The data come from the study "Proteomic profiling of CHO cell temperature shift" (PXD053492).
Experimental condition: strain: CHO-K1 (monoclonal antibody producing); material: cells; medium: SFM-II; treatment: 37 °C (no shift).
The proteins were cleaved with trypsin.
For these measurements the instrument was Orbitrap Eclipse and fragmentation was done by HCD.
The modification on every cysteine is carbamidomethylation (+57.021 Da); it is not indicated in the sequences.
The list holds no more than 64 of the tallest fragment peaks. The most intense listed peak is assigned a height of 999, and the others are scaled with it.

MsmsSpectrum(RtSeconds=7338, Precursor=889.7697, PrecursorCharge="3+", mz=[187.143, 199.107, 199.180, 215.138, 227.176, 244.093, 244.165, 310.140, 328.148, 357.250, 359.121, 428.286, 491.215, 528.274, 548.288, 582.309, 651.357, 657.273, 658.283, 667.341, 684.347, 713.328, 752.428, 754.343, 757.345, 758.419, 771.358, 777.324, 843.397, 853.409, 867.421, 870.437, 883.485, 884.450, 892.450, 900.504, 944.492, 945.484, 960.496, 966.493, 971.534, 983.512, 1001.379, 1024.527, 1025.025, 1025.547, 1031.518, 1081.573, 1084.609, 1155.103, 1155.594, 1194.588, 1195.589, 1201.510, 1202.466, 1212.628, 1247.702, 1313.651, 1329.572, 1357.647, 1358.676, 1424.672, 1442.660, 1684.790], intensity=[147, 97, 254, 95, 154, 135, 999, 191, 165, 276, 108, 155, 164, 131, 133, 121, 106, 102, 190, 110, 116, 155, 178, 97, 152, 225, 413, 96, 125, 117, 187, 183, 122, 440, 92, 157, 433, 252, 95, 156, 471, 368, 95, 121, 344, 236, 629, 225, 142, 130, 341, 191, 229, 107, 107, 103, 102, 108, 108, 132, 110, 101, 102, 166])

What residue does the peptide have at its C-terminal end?
Residue: lysine (K).

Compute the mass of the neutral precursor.
2666.287 Da, which is the difference m/z − 1.00728 multiplied by 3.

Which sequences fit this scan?
IIWDENIVPTEYYSGEGCLALPK - almost certain, 99%

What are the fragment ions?
ion	m/z
y2	244.165
y3	357.250
y4	428.286
y7	758.419
y9	944.492
y10	1031.518
y11	1194.588
y12	1357.647
y15	1684.790
y16(2+)	892.450
b2	227.176
b4	528.274
b6	771.358
b7	884.450
b8	983.512
y8-NH3	870.437
b6-NH3	754.343
b7-NH3	867.421
b8-NH3	966.493
a2	199.180
internal-PT	199.107
internal-EN	244.093
internal-PTE-H2O	310.140
internal-PTE	328.148
internal-DEN	359.121
internal-PTEY	491.215
y11 isotope	1195.589

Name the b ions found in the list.
b2, b4, b6, b7 and b8.

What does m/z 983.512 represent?
m/z 983.512: b8, the first 8 residues (IIWDENIV), charge 1+.

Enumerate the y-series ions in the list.
y2, y3, y4, y7, y9, y10, y11, y12, y15 and y16.